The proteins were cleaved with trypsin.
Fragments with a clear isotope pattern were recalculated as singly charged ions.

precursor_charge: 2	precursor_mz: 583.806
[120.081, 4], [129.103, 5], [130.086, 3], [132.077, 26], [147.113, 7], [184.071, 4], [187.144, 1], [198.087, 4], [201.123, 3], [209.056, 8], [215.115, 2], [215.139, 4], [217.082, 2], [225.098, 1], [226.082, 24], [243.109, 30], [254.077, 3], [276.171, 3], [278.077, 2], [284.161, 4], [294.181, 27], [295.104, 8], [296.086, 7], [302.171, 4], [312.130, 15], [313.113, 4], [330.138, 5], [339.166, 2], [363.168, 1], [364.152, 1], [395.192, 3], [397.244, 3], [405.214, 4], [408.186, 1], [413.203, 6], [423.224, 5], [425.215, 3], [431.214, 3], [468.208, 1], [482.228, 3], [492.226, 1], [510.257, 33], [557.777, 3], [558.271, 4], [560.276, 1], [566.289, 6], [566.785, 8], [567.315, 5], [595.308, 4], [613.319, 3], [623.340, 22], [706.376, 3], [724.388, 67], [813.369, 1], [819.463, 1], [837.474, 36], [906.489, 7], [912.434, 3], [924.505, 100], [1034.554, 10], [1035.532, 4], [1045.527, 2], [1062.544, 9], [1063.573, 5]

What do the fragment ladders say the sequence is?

A precursor at m/z 583.806 with charge 2+ means a neutral mass of 1165.597 Da.

y ladder, read from the C-terminal end, beginning with water plus a proton (19.018):
y1 147.113: +128.095 = K
y2 294.181: +147.068 = F
y3 423.224: +129.043 = E
y4 510.257: +87.033 = S
y5 623.340: +113.083 = L/I
y6 724.388: +101.048 = T
y7 837.474: +113.086 = L/I
y8 924.505: +87.031 = S
From the last y ion to the intact peptide (MH+): 242.10 = a mass that would fit N + Q

With a proton (1.007) as the starting point, the b ladder from the N-terminus reads:
b2 243.109: +242.102 = a mass that would fit N + Q
b3 330.138: +87.029 = S

Putting the steps together: {242.102}SLTLSEFK. This is not a full sequence. I and L are not distinguished.

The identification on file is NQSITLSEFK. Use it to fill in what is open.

242.102 = NQ (calculated 242.102)
The peptide's calculated mass is 1165.598 Da.

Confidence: almost certain, 99%
Ions assigned: y(1) 147.113 | y(2) 294.181 | y(3) 423.224 | y(4) 510.257 | y(5) 623.340 | y(6) 724.388 | y(7) 837.474 | y(8) 924.505 | b(2) 243.109 | b(3) 330.138 | y(1)-H2O 129.103 | y(1)-NH3 130.086 | y(2)-H2O 276.171 | y(3)-H2O 405.214 | y(6)-H2O 706.376 | y(7)-H2O 819.463 | y(8)-H2O 906.489 | y(9)-H2O 1034.554 | y(9)-NH3 1035.532 | b(2)-H2O 225.098 | b(2)-NH3 226.082 | b(3)-H2O 312.130 | b(3)-NH3 313.113 | b(4)-H2O 425.215 | a(2) 215.115 | IT-CO internal 187.144 | SI internal 201.123 | IT internal 215.139 | SE internal 217.082 | SIT-H2O internal 284.161 | SIT internal 302.171 | SEF internal 364.152 | TLSE internal 431.214 | immonium F 120.081